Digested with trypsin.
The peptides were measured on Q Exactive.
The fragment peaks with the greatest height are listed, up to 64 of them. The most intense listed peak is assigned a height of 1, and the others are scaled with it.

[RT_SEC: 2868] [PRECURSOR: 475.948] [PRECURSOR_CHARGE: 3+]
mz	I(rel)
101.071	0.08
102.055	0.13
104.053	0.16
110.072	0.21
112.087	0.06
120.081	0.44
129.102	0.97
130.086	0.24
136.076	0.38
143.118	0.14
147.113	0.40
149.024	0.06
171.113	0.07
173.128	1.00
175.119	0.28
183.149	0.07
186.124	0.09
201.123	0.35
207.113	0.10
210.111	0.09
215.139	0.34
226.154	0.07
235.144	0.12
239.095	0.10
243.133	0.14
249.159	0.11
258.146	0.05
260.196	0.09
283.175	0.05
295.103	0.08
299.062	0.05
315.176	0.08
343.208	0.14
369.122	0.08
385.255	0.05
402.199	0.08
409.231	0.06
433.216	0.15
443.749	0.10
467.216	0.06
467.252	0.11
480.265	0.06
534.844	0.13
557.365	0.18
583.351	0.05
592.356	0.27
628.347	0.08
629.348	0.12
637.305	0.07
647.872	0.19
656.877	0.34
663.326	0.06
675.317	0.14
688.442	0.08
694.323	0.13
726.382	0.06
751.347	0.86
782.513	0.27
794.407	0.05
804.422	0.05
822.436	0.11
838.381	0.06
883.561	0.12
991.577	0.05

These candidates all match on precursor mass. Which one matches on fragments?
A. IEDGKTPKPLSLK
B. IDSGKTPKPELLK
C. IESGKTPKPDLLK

The answer is A. How many b and y ions match? 9 for A, 3 for B and 6 for C.

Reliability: confident, 99%
Annotated peaks: 129.102 -> y1-H2O, 147.113 -> y1, 656.877 -> y12++, 215.139 -> a2, 592.356 -> y11++, 782.513 -> y7, 130.086 -> y1-NH3, 647.872 -> y12-H2O++, 557.365 -> y5, 243.133 -> b2, 102.055 -> immonium E, 534.844 -> y10++, 883.561 -> y8, 260.196 -> y2, 402.199 -> internal DGKT, 583.351 -> y11-H2O++